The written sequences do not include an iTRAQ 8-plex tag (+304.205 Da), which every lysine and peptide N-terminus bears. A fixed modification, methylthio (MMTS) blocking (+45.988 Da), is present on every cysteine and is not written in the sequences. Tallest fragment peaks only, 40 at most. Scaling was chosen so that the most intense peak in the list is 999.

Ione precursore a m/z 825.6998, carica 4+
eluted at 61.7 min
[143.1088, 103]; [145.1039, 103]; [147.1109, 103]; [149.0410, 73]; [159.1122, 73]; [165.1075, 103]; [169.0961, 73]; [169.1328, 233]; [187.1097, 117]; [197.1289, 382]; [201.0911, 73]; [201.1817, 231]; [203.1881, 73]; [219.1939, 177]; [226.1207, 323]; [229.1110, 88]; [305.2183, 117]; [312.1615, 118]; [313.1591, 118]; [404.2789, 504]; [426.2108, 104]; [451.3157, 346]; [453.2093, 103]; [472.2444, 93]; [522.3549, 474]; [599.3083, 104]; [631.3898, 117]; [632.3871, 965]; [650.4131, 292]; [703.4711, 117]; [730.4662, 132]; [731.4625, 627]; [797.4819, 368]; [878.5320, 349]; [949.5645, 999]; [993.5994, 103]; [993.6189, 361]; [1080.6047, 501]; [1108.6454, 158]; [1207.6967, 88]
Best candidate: VIDVFAMPQSGTGVSVEAVDPVFQAK (very strong, 99%)
Modifications: only the fixed ones | Chemical formula: C135[13C]14H239N35[15N]2O44S | Calculated mass: 3298.7733 Da | Precursor error: -1.0 ppm | Explained intensity: 67% | Taxon: Homo sapiens | Precursor neutral mass: 3298.770 Da | Order not shown by the fragments: I2-D3, P8-A18, P21-V22
Explained peaks: 169.1328 = internal-PV-CO; 197.1289 = internal-PV; 404.2789 = b1; 451.3157 = y1; 522.3549 = y2; 632.3871 = b3; 650.4131 = y3; 731.4625 = b4; 797.4819 = y4; 878.5320 = b5; 949.5645 = b6; 993.5994 = y6; 1080.6047 = b7; 1108.6454 = y7; 1207.6967 = y8

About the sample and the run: The sample was prepared from Homo sapiens. Sample details: strain: Calu-3; material: cells. The proteins were cleaved with trypsin. Spectra from TripleTOF 5600.